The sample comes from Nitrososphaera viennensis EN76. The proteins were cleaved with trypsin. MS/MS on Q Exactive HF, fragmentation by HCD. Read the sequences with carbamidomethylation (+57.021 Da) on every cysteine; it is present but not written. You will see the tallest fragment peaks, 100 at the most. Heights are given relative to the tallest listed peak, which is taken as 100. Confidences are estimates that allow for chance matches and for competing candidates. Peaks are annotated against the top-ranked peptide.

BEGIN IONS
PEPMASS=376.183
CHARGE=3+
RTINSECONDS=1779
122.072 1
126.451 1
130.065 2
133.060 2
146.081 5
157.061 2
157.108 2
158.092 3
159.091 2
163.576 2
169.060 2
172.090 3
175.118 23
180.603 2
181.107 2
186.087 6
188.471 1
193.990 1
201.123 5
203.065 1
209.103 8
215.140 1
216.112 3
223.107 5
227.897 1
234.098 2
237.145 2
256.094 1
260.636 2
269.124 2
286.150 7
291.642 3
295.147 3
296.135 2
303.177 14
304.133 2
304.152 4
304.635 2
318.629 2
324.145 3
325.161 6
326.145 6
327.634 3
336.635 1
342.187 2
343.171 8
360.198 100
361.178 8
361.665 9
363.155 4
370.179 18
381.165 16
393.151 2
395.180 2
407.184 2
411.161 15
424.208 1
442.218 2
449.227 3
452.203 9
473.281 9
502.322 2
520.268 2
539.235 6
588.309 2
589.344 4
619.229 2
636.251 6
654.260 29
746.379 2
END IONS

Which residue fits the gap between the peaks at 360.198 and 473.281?
The match is leucine or isoleucine (L/I): gap 113.083, residue mass 113.084.

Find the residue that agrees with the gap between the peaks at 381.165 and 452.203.
With a residue mass of 71.037, alanine (A) matches the gap of 71.038.

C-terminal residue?
Arginine (R).

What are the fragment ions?
y1 +R 175.118, y2 +Q 303.177, y3 +G 360.198, y3 2+ 180.603, y4 +L 473.281, y4 2+ 237.145, y5 +D 588.309, y7 +AS 746.379, y8 2+ +H 442.218, b3 +GWH 381.165, b4 +A 452.203, b5 +S 539.235, b6 +D 654.260, b6 2+ 327.634, y1-H2O 157.108, y1-NH3 158.092, y2-NH3 286.150, y3-H2O 342.187, y3-NH3 343.171, y3-NH3 2+ 172.090, b3-H2O 363.155, b6-H2O 636.251, b6-H2O 2+ 318.629, a2 216.112, a4 424.208, prec-H2O 3+ 370.179, internal-HA-CO 181.107, internal-GQ 186.087, internal-SD 203.065, internal-HA 209.103, internal-HAS 296.135, internal-WH 324.145, internal-WHA 395.180, internal-HASD 411.161, imm(W) 159.091

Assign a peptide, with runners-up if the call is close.
GWHASDLGQR
Confidence in the match: 99%

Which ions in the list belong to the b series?
b3, b4, b5 and b6.

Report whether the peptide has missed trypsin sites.
None present.

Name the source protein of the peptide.
LTD domain-containing protein (NVIE_025990, A0A060HP15), residues 153 to 162.